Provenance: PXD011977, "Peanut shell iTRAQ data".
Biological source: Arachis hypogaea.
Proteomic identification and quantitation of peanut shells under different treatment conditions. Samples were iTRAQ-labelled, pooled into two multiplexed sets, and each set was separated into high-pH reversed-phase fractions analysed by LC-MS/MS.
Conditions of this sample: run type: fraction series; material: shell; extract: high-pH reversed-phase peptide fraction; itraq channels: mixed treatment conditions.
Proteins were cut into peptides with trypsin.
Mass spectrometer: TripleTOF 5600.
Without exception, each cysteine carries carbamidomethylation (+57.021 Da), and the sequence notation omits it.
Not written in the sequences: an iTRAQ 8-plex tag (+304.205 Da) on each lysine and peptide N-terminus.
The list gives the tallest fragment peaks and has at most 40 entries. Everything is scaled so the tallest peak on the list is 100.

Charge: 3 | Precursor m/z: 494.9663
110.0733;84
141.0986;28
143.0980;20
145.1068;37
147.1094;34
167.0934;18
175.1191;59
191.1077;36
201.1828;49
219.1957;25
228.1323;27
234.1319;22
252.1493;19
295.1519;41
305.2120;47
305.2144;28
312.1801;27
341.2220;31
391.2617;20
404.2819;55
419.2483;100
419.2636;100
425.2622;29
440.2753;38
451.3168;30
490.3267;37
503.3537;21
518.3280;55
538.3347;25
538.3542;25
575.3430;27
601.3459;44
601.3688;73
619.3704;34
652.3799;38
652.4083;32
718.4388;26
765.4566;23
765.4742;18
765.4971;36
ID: NVTVLNLLHR (0.99)
PTMs: only the fixed ones
Measured neutral mass: 1481.877 Da
Order not shown by the fragments: none
Ion assignments: 110.0733 immonium H | 175.1191 y1 | 228.1323 internal-LN | 295.1519 y2-NH3 | 305.2120 whole tag | 312.1801 y2 | 391.2617 a1 | 419.2483 b1 | 425.2622 y3 | 490.3267 a2 | 518.3280 b2 | 538.3542 y4 | 601.3688 b3-H2O | 619.3704 b3 | 652.3799 y5 | 718.4388 b4 | 765.4742 y6